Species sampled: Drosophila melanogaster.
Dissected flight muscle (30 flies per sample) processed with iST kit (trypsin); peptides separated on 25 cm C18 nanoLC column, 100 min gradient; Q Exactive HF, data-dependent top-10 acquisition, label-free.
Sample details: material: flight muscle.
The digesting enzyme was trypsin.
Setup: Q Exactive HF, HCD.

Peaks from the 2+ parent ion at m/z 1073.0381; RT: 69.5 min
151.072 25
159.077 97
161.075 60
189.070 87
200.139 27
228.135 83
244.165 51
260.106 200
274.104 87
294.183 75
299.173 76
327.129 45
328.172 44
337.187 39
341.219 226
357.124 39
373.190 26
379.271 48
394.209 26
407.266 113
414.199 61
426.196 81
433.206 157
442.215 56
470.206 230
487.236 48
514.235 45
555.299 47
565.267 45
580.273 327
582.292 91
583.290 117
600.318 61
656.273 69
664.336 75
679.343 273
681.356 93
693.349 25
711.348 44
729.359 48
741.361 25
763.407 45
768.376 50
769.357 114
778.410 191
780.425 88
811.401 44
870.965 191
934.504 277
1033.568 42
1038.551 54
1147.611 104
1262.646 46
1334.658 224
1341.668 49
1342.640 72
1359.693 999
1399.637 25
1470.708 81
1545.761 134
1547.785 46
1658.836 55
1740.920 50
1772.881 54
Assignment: GMALNLE[Carbamidomethyl]PDNVGVVVFGNDK
How sure: 0.75
Runners-up: other (0.25)
Fragment assignments:
y13+	1359.69
y5+	580.27
y9+	934.50
y6+	679.34
b5-NH3+	470.21
int(LNL)	341.22
b3+	260.11
y7+	778.41
y4+	433.21
y14+	1545.76
b6-NH3+	583.29
b7-NH3+	769.36
y11+	1147.61
int(PDNVGV)	582.29
b2+	189.07
int(LN)	228.14
int(PDNV)	426.20
int(ALN)	299.17
b6+	600.32
int(NLE[Carbamidomethyl])	414.20
a2+	161.08
y15+	1658.84
y16+	1772.88
b7-H2O+	768.38
y13-H2O+	1341.67
b5+	487.24
b15-H2O+	1547.79
y12+	1262.65
int(PDN)	327.13
y10+	1033.57
int(LN-CO)	200.14
b4+	373.19